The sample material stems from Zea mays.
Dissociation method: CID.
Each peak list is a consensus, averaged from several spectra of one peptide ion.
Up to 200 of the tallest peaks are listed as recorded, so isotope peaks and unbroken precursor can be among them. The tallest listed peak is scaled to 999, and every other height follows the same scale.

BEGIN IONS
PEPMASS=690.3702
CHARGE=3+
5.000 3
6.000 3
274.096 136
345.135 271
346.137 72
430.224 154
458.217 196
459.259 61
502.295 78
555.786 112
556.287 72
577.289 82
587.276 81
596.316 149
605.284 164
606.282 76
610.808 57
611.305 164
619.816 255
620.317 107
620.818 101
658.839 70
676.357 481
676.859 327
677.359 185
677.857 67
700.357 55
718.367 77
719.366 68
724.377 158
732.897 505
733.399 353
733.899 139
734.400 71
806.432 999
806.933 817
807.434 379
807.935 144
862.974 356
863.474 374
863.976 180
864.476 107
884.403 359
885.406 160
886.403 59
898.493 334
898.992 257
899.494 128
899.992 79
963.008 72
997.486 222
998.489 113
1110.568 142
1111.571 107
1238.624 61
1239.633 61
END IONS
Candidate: SGEALFLLQLIC(+57.02)QHNVAR [0.99]
Molecular formula: C91H149N27O26S; Calculated mass: 2068.0888 Da; Order taken from the database: S1-G2, N15-R18
Peaks accounted for: 806.432 (y13++); 806.933 (y13++ iso1); 732.897 (y12++); 676.357 (y11++); 807.434 (y13++ iso2); 863.474 (y14++ iso1); 884.403 (y7); 862.974 (y14++); 733.399 (y12++ iso1); 898.493 (y15++); 676.859 (y11++ iso1); 345.135 (b4); 898.992 (y15++ iso1); 619.816 (y10++); 997.486 (y8); 458.217 (b5); 677.359 (y11++ iso2); 863.976 (y14++ iso2); 611.305 (y10-NH3++); 605.284 (b6); 885.406 (y7 iso1); 724.377 (y6); 430.224 (a5); 596.316 (y5); 807.935 (y13++ iso3); 1110.568 (y9); 733.899 (y12++ iso2); 274.096 (b3); 899.494 (y15++ iso2); 998.489 (y8 iso1); 555.786 (y9++); 864.476 (y14++ iso3); 1111.571 (y9 iso1); 620.317 (y10++ iso1); 620.818 (y10++ iso2); 577.289 (a6); 587.276 (b6-H2O); 899.992 (y15++ iso3); 502.295 (internal-FLLQ); 718.367 (b7); 606.282 (b6 iso1); 556.287 (y9++ iso1); 963.008 (y16++); 346.137 (b4 iso1); 734.400 (y12++ iso3); 719.366 (b7 iso1); 677.857 (y11++ iso3); 459.259 (y4); 1238.624 (y10); 1239.633 (y10 iso1); 886.403 (y7 iso2); 700.357 (b7-H2O)